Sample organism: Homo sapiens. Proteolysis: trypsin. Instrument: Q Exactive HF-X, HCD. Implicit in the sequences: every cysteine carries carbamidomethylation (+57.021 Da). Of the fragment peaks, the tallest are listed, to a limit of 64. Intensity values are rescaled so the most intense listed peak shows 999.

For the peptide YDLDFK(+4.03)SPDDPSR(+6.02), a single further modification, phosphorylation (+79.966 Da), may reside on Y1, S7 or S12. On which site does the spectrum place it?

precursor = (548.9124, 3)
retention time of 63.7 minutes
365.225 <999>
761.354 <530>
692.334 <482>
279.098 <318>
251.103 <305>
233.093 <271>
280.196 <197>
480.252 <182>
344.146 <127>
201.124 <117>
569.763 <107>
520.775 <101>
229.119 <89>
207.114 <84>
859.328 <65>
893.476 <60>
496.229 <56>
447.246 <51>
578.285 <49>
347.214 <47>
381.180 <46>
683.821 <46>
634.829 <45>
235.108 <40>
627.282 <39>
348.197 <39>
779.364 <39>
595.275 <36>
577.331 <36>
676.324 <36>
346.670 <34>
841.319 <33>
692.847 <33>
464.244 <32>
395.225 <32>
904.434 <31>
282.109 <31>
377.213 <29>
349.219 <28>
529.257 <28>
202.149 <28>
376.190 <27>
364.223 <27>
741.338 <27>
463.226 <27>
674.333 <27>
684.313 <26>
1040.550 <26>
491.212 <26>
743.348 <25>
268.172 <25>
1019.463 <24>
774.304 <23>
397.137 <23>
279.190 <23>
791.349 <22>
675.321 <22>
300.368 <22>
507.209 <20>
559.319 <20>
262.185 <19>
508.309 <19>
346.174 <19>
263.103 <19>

Position of the modification: S7. Written out: YDLDFK(+4.03)S(+79.97)PDDPSR(+6.02). The fragment evidence, y(3)+ at 365.225, y(4)+ at 480.252 and y(5)+ at 595.275, agrees with S7 but not with S12. The ion evidence from b(2)+ at 279.098, y(9)++ at 569.763 and y(7)+ at 859.328 matches a modified S7 and not a modification on Y1.

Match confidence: 99%
Peak assignments:
int(DL-CO) 201.124
int(DL) 229.119
int(DF-CO) 235.108
a(2)+ 251.103
int(DF) 263.103
y(2)+ 268.172
b(2)+ 279.098
int(FK(+4.03)) 280.196
int(DLD) 344.146
y(6)++ 346.670
y(3)-H2O+ 347.214
y(3)-NH3+ 348.197
y(3)+ 365.225
int(LDF) 376.190
y(7)-H3PO4++ 381.180
int(DFK(+4.03)) 395.225
y(4)-NH3+ 463.226
y(4)+ 480.252
int(DLDF) 491.212
y(8)++ 496.229
b(4)+ 507.209
int(LDFK(+4.03)) 508.309
y(9)-H3PO4++ 520.775
y(9)++ 569.763
y(10)-H3PO4++ 578.285
y(5)+ 595.275
y(10)++ 627.282
y(11)-H3PO4++ 634.829
y(11)++ 683.821
y(6)+ 692.334
y(12)++ 741.338
y(7)-H3PO4+ 761.354
y(7)-H2O+ 841.319
y(7)+ 859.328
y(8)-H3PO4+ 893.476
y(9)-H3PO4+ 1040.550